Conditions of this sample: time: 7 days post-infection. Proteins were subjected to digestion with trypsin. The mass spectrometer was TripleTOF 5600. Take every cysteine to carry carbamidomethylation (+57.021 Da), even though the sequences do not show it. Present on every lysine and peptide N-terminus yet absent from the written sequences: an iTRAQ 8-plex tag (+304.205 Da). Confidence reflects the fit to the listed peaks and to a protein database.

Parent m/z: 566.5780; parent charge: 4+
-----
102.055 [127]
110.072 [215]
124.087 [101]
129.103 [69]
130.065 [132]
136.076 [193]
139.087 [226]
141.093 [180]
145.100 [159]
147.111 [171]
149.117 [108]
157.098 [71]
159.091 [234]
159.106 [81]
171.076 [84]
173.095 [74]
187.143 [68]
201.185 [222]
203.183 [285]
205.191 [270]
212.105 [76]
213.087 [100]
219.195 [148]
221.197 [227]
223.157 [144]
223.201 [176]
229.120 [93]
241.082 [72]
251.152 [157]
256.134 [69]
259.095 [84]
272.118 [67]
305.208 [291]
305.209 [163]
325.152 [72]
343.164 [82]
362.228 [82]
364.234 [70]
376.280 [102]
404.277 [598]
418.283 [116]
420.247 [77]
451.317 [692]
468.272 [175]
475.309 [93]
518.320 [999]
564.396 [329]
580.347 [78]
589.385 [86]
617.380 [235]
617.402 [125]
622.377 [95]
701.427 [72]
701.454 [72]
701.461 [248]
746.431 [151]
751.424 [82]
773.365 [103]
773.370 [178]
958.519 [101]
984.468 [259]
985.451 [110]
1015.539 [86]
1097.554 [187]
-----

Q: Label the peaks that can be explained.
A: 451.317 [y1] | 564.396 [y2] | 701.461 [y3] | 404.277 [b1] | 518.320 [b2] | 617.402 [b3] | 746.431 [b4] | 958.519 [b6-18] | 376.280 [a1] | 589.385 [a3] | 364.234 [int ILH] | 102.055 [imm(E)] | 110.072 [imm(H)] | 305.209 [whole tag]

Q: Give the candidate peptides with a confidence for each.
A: VNVEETATSTILHIK
Certainty: 99%

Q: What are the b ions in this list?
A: b1, b2, b3 and b4.

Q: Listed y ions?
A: y1, y2 and y3.